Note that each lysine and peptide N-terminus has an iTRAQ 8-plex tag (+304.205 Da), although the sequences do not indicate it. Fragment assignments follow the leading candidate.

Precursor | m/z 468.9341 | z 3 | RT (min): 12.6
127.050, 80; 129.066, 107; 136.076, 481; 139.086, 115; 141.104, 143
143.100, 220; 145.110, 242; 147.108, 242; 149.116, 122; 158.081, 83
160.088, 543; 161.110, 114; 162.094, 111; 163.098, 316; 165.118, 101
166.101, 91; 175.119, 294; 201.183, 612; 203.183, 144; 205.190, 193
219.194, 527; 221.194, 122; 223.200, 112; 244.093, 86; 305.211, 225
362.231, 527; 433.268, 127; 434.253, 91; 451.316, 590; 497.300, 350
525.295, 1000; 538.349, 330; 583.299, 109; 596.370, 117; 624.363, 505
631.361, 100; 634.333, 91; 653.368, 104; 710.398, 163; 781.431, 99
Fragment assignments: 129.066: internal AG | 136.076: Imm-Y | 244.093: internal AGD | 305.211: tag ion | 362.231: b1 | 451.316: y1 | 497.300: a2 | 525.295: b2 | 538.349: y2 | 596.370: a3 | 624.363: b3 | 653.368: y3 | 710.398: y4 | 781.431: y5
Shortlist:
1) GYVAGDSK (prob. 99%)
Theoretical neutral mass: 1403.7870 Da | Backbone bonds with an ion: 7 of 7 | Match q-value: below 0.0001 | Organism: Acanthochromis polyacanthus | Observed mass: 1403.780 Da | Residues the ladder does not order: none

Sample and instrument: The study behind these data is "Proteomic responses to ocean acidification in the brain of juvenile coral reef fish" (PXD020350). Species sampled: Acanthochromis polyacanthus. Proteolysis: trypsin. For these measurements the instrument was Q Exactive HF.